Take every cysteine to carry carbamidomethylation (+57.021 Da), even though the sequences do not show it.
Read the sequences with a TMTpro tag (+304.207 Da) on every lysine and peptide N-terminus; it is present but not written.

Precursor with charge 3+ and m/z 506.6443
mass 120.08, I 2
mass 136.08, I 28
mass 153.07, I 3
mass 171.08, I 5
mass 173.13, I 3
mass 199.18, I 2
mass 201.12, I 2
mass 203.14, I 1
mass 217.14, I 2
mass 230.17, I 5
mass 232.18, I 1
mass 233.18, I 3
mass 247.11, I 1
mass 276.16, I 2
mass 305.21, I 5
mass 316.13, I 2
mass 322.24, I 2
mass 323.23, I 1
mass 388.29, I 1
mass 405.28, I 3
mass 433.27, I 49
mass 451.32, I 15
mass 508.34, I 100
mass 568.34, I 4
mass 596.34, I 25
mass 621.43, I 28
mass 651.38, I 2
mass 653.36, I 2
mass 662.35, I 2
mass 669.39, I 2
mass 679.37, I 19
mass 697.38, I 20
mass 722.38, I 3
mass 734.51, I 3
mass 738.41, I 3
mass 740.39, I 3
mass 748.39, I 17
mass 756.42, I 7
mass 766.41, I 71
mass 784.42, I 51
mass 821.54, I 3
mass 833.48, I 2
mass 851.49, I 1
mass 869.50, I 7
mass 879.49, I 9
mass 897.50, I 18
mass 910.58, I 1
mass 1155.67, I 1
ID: QYTSLLGK
P(correct): 99%
Mods: only the fixed ones
Calculated mass: 1516.9110 Da
Mass error: +0.0 ppm
Bond coverage: 7 of 7
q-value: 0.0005
Measured neutral mass: 1516.911 Da
Residues the ladder does not order: none
Annotated peaks:
| m/z | ion |
|---|---|
| 136.08 | immonium Y |
| 173.13 | int(SL-CO) |
| 201.12 | int(SL) |
| 305.21 | cleaved tag |
| 405.28 | a1 |
| 433.27 | b1 |
| 451.32 | y1 |
| 508.34 | y2 |
| 568.34 | a2 |
| 596.34 | b2 |
| 621.43 | y3 |
| 669.39 | a3 |
| 679.37 | b3-H2O |
| 697.38 | b3 |
| 734.51 | y4 |
| 756.42 | a4 |
| 766.41 | b4-H2O |
| 784.42 | b4 |
| 821.54 | y5 |
| 869.50 | a5 |
| 879.49 | b5-H2O |
| 897.50 | b5 |

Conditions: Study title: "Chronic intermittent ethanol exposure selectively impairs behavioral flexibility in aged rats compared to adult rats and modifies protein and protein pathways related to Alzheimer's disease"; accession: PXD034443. The biological source of the sample is Rattus norvegicus. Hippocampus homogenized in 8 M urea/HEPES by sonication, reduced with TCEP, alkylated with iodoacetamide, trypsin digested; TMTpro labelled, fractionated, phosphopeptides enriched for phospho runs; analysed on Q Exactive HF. Recorded for this sample: material: hippocampus; time: aged (70 weeks old at start); tmt mix: ethanol gavage and water gavage rats; fraction: 5. Digest: trypsin. Acquisition instrument: Q Exactive HF.